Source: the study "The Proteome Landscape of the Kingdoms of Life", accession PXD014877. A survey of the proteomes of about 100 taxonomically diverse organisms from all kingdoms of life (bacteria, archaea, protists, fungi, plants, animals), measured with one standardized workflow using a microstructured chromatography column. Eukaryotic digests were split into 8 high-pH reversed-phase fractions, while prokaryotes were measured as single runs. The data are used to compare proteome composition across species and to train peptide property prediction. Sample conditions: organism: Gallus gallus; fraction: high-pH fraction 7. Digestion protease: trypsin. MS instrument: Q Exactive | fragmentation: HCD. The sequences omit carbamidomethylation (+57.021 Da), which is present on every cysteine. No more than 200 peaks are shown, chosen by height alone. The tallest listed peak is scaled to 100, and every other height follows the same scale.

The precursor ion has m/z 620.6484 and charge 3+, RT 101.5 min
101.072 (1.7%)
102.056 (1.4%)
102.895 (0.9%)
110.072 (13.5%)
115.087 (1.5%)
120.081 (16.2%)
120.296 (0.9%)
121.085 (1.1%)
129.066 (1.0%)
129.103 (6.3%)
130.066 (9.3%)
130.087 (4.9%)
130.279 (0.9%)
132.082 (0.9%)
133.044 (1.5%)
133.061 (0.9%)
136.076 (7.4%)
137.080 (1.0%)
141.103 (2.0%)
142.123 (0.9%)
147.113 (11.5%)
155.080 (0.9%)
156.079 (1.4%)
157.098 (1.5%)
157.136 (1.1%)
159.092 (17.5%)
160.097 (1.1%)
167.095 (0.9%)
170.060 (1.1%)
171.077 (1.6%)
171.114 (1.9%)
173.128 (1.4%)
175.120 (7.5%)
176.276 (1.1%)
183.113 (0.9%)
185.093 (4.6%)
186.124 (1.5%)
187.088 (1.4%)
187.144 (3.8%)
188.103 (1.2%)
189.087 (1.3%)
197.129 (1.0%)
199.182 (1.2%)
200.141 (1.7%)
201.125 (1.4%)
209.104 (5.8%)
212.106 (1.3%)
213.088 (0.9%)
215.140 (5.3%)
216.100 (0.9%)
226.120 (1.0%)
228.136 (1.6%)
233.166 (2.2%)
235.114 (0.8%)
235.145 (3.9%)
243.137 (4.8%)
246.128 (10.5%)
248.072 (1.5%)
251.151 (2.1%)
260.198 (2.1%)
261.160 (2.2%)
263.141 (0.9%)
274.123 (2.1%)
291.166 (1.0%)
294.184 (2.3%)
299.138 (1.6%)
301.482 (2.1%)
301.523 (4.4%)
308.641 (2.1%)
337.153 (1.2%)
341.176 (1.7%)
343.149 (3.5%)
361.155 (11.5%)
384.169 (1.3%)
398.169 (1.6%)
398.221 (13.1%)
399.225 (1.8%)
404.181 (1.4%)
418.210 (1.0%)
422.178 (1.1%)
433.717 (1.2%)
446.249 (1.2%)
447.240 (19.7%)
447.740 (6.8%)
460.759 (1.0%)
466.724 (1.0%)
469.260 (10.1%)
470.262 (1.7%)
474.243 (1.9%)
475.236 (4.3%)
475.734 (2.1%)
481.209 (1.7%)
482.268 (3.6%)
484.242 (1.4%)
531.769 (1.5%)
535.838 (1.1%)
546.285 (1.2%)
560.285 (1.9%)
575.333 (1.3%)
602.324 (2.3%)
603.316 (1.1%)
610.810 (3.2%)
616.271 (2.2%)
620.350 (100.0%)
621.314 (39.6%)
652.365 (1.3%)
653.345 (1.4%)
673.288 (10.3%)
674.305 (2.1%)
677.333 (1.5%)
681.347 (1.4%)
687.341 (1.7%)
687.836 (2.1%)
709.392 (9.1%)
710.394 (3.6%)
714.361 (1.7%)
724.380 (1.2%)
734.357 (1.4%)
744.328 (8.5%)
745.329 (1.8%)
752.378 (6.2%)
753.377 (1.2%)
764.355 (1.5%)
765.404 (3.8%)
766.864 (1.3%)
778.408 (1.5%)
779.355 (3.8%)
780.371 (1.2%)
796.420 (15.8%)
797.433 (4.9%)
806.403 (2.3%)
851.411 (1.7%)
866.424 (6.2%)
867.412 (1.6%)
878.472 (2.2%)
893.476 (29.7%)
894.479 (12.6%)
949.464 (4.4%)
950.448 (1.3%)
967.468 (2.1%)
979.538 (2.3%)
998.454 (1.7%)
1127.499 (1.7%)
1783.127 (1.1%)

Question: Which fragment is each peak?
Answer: 147.113 y1, 294.184 y2, 482.268 y4, 652.365 y6, 709.392 y7, 796.420 y8, 893.476 y9, 447.240 y9^2+, 261.160 b2, 398.221 b3, 469.260 b4, 681.347 b6, 341.176 b6^2+, 752.378 b7, 866.424 b8, 433.717 b8^2+, 967.468 b9, 484.242 b9^2+, 129.103 y1-18, 130.087 y1-17, 778.408 y8-18, 546.285 y11-17^2+, 687.341 y14-18^2+, 687.836 y14-17^2+, 734.357 b7-18, 949.464 b9-18, 950.448 b9-17, 475.236 b9-18^2+, 233.166 a2, 653.345 a6, 724.380 a7, 157.098 internal PS-28, 171.077 internal ST-18, 171.114 internal GI, 173.128 internal IS-28, 183.113 internal IS-18, 185.093 internal PS, 188.103 internal NT-28, 189.087 internal ST, 201.125 internal IS, 209.104 internal HA, 213.088 internal PN(deam), 216.100 internal NT, 228.136 internal GGI, 299.138 internal PSGG, 398.169 internal PN(deam)AN, 110.072 H immonium, 120.081 F immonium, 121.085 F immonium isotope, 399.225 b3 isotope, 447.740 y9^2+ isotope, 470.262 b4 isotope, 475.734 b9-18^2+ isotope, 710.394 y7 isotope, 753.377 b7 isotope, 894.479 y9 isotope

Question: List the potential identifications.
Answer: IFHAPN(deam)ANTPSGGISTFK
Posterior probability: 98%

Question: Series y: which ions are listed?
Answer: y1, y2, y4, y6, y7, y8 and y9.

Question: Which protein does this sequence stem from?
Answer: Activity dependent neuroprotector homeobox (ADNP, A0A8V0YNF3, Gallus gallus), residues 247 to 264.

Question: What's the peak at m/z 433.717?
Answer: At m/z 433.717 the ion is b8^2+, which denotes the first 8 residues (IFHAPNAN), charge 2+.